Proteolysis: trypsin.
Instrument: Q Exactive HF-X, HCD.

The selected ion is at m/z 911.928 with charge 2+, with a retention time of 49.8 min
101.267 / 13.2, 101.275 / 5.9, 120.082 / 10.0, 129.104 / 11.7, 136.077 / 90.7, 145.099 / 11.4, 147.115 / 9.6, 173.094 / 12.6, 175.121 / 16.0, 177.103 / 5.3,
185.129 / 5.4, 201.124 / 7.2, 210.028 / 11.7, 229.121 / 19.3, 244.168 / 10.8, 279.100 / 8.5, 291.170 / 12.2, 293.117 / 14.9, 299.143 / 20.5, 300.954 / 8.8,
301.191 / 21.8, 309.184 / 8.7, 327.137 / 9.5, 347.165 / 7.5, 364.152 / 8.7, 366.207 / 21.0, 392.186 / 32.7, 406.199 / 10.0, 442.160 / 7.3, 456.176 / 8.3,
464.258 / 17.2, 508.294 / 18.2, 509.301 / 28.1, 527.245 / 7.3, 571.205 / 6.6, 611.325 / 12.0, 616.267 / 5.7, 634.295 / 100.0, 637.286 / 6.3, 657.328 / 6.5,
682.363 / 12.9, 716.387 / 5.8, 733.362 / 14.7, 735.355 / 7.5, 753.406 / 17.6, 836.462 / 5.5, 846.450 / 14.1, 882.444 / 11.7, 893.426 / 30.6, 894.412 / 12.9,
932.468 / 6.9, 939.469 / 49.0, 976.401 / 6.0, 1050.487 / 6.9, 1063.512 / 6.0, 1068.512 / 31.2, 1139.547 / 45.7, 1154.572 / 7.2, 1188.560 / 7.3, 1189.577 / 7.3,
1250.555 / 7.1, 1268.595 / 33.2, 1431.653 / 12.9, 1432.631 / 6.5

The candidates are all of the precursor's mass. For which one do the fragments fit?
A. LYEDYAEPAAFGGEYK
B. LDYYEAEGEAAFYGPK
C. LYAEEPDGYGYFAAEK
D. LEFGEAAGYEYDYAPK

Pick B, LDYYEAEGEAAFYGPK.

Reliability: 99%
Fragment ions: Imm-F 120.082 | y1-H2O 129.104 | Imm-Y 136.077 | y1 147.115 | a2 201.124 | b2 229.121 | y2 244.168 | internal DY 279.100 | internal YE 293.117 | internal YY-CO 299.143 | y3 301.191 | internal YY 327.137 | internal YEA 364.152 | b3 392.186 | y4 464.258 | y5 611.325 | y6 682.363 | y7 753.406 | y8 882.444 | y9 939.469 | y10 1068.512 | y11 1139.547 | y12 1268.595 | y13 1431.653